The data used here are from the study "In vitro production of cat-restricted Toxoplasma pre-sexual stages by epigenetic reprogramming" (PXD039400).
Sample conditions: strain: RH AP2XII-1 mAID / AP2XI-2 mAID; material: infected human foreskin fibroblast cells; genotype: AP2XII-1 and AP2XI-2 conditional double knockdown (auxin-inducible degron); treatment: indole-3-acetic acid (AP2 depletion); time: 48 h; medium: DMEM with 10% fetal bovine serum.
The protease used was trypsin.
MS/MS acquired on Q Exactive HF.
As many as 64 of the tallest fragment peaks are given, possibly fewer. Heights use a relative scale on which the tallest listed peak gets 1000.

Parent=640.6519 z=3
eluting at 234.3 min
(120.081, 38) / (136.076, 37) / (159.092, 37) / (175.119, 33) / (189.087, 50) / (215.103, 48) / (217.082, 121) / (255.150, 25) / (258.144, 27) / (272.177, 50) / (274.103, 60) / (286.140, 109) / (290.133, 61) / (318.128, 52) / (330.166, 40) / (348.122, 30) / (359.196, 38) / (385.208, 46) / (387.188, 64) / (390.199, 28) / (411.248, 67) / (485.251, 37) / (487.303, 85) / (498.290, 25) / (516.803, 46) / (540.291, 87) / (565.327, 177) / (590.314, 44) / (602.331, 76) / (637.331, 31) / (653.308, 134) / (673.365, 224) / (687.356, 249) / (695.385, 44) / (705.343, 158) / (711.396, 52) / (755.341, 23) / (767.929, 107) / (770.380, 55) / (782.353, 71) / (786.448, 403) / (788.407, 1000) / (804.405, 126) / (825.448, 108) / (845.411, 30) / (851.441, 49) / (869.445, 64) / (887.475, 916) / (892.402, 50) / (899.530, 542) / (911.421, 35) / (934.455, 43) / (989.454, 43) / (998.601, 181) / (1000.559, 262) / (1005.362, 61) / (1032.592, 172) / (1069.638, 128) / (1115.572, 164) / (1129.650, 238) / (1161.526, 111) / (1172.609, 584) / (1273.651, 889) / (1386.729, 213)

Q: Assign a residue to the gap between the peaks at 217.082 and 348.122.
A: Observed 131.040, residue mass 131.040, matched to methionine (M).

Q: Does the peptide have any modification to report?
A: No modifications to list.

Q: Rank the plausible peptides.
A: SEMWLTGDIVTFEHVR
Chance of being right: 99%

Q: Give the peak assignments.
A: 175.119 is y1; 411.248 is y3; 540.291 is y4; 687.356 is y5; 788.407 is y6; 887.475 is y7; 1000.559 is y8; 1172.609 is y10; 1273.651 is y11; 637.331 is y11^2+; 1386.729 is y12; 217.082 is b2; 348.122 is b3; 189.087 is a2; 274.103 is internal TGD; 286.140 is internal GDI; 290.133 is internal MW-CO; 318.128 is internal MW; 385.208 is internal GDIV; 387.188 is internal LTGD; 120.081 is Imm-F; 159.092 is Imm-W

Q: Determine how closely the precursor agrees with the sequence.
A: Calculated m/z: 640.6489; error: +4.8 ppm.